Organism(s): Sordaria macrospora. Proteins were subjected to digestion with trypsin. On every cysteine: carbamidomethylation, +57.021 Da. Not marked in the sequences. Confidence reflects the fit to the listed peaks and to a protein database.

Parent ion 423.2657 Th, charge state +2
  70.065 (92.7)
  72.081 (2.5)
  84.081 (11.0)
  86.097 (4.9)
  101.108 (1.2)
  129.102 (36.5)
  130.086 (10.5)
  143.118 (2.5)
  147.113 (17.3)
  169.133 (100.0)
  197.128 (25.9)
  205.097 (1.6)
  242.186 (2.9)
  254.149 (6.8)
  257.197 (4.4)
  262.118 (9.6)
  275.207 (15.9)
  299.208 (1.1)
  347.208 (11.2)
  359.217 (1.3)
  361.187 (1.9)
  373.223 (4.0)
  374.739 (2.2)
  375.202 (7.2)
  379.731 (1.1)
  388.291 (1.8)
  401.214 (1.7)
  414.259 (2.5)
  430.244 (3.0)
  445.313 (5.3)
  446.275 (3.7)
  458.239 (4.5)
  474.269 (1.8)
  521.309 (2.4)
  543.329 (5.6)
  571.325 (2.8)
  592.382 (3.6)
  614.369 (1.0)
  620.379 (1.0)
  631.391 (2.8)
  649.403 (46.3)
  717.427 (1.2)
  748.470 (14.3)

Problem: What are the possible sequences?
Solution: PVGFGIKK (0.99)

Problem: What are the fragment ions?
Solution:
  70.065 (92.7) imm(P)
  72.081 (2.5) imm(V)
  84.081 (11.0) imm(K-NH3)
  86.097 (4.9) imm(L/I)
  101.108 (1.2) imm(K)
  129.102 (36.5) y1-H2O
  130.086 (10.5) y1-NH3
  143.118 (2.5) none
  147.113 (17.3) y1
  169.133 (100.0) a2
  197.128 (25.9) b2
  205.097 (1.6) int. GF
  242.186 (2.9) int. IK
  254.149 (6.8) b3
  257.197 (4.4) y2-H2O
  262.118 (9.6) int. GFG
  275.207 (15.9) y2
  299.208 (1.1) int. GIK
  347.208 (11.2) none
  359.217 (1.3) none
  361.187 (1.9) int. VGFG
  373.223 (4.0) a4
  374.739 (2.2) y7++
  375.202 (7.2) int. GFGI
  379.731 (1.1) none
  388.291 (1.8) y3
  401.214 (1.7) b4
  414.259 (2.5) precursor-H2O++
  430.244 (3.0) a5
  445.313 (5.3) y4
  446.275 (3.7) int. FGIK
  458.239 (4.5) b5
  474.269 (1.8) none
  521.309 (2.4) none
  543.329 (5.6) a6
  571.325 (2.8) b6
  592.382 (3.6) y5
  614.369 (1.0) none
  620.379 (1.0) none
  631.391 (2.8) none
  649.403 (46.3) y6
  717.427 (1.2) none
  748.470 (14.3) y7

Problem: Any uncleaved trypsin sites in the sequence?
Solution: 1 in total, after K7.

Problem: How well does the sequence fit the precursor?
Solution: Referenced to the computed m/z of 423.2658, the error is -0.3 ppm.

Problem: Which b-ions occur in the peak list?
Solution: b2, b3, b4, b5 and b6.